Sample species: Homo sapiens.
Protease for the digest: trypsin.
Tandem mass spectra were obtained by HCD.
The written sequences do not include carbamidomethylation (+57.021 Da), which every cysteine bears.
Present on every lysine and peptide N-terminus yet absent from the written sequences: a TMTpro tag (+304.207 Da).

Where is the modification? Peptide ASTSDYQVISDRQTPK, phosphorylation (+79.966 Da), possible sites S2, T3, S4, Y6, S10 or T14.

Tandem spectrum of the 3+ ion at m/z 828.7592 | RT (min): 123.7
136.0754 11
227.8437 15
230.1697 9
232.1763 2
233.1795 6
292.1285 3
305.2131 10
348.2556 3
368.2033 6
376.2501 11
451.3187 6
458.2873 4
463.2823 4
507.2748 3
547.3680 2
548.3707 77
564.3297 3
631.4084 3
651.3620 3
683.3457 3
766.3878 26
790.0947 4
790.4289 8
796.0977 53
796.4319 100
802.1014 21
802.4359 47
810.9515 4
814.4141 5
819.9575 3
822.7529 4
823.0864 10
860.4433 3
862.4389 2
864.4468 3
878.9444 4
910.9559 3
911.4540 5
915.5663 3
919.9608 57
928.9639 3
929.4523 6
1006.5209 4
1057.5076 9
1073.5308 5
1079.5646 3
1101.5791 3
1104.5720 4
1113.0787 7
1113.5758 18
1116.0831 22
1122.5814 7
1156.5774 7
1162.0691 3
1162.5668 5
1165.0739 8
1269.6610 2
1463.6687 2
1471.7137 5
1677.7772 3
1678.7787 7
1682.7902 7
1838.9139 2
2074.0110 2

The site turns out to be T14: ASTSDYQVISDRQT(ph)PK. The ion evidence from y5^2+ at 507.2748, b12^2+ at 814.4141 and b11 at 1471.7137 matches a modified T14 and not a modification on S10. A fit to b6 at 929.4523, b7 at 1057.5076 and b8 at 1156.5774 is obtained with T14 and not with Y6. With the modification on T14 there is a fit to b5 at 766.3878, b7 at 1057.5076 and b8 at 1156.5774; with it on S4 there is not.

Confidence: 99%
Marked peaks: immonium Y 136.0754 | YQ internal 292.1285 | cleaved tag 305.2131 | a1 348.2556 | b1 376.2501 | y1 451.3187 | y5-H3PO4^2+ 458.2873 | b2 463.2823 | y5^2+ 507.2748 | y2 548.3707 | b3 564.3297 | y3-H3PO4 631.4084 | b4 651.3620 | b5 766.3878 | precursor-H3PO4^3+ 796.0977 | precursor-H3PO4^3+ isotope 796.4319 | y11-H3PO4^2+ 810.9515 | b12^2+ 814.4141 | precursor-H2O^3+ 822.7529 | precursor-NH3^3+ 823.0864 | y5-H3PO4 915.5663 | b14-H3PO4^2+ 919.9608 | b6 929.4523 | b7 1057.5076 | b8 1156.5774 | b9 1269.6610 | b11 1471.7137 | b14-H3PO4 1838.9139